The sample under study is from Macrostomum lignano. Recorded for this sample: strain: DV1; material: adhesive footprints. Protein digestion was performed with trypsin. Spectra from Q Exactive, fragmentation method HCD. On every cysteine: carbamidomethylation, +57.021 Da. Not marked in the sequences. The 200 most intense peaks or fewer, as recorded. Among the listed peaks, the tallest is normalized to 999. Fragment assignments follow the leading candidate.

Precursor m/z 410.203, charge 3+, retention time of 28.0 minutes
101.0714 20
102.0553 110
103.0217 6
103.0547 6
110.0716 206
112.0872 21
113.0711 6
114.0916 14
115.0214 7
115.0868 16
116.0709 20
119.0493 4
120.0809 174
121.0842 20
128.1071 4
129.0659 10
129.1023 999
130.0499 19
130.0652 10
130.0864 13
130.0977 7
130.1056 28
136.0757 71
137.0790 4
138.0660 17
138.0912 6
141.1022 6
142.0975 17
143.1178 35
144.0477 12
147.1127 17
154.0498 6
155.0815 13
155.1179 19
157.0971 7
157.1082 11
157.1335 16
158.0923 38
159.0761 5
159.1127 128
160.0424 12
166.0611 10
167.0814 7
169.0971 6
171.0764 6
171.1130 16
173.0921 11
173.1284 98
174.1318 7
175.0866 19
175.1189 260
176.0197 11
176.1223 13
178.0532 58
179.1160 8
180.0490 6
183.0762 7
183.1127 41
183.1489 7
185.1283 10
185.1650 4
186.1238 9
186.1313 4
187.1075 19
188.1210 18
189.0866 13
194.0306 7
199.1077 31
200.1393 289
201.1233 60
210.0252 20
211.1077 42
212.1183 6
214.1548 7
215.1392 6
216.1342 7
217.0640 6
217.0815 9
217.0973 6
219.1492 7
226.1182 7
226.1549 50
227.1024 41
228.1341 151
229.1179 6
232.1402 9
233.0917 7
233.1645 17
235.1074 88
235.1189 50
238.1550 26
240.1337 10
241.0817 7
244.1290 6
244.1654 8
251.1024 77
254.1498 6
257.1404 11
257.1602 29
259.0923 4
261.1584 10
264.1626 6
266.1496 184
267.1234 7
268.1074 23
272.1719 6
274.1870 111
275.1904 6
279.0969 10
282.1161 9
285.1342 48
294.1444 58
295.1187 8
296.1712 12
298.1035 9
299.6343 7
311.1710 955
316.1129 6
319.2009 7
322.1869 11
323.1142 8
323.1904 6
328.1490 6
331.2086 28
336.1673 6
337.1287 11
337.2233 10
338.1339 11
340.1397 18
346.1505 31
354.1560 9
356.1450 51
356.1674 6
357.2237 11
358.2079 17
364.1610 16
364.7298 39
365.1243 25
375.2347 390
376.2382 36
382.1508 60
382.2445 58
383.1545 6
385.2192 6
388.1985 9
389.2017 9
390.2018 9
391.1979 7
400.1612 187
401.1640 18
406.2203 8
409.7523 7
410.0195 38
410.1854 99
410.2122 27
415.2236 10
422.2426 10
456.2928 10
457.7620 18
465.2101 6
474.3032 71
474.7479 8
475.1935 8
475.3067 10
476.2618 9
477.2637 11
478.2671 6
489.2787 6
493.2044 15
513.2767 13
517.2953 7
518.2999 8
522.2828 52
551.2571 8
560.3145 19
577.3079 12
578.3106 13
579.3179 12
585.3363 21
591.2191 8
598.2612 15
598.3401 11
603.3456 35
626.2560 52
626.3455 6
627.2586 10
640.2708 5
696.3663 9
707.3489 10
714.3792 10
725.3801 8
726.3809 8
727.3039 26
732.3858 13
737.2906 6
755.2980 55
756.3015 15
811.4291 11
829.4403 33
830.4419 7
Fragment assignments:
y1 +R: 175.1189
y2 +V: 274.1870
y3 +T: 375.2347
y3(2+): 188.1210
y4 +V: 474.3032
y5 +E: 603.3456
y6 +E: 732.3858
y7 +P: 829.4403
y7(2+): 415.2236
b3 +DFH: 400.1612
b5 +PE: 626.2560
b6 +E: 755.2980
y1-18: 157.1082
y1-17: 158.0923
y2-17: 257.1602
y3-18: 357.2237
y3-17: 358.2079
y3-18(2+): 179.1160
y4-18: 456.2928
y5-18: 585.3363
y6-18: 714.3792
y7-18: 811.4291
y7-18(2+): 406.2203
y8-18(2+): 474.7479
b3-18: 382.1508
b6-18: 737.2906
a2: 235.1074
a5: 598.2612
a6: 727.3039
int PEE-18: 338.1339
int HPE-18: 346.1505
int PEE: 356.1450
int HPE: 364.1610
int HPEE: 493.2044
imm. E: 102.0553
imm. H: 110.0716
imm. R-17: 112.0872
imm. F: 120.0809
imm. F iso1: 121.0842
y1 iso1: 176.1223
y2 iso1: 275.1904
y3 iso1: 376.2382
b3-18 iso1: 383.1545
b3 iso1: 401.1640
y4 iso1: 475.3067
b5 iso1: 627.2586
b6 iso1: 756.3015
y7 iso1: 830.4419
Interpretation: DFHPEEVTVR
Confidence: almost certain
Mods: none
Intensity explained: 32%
Backbone bonds with an ion: 7 of 9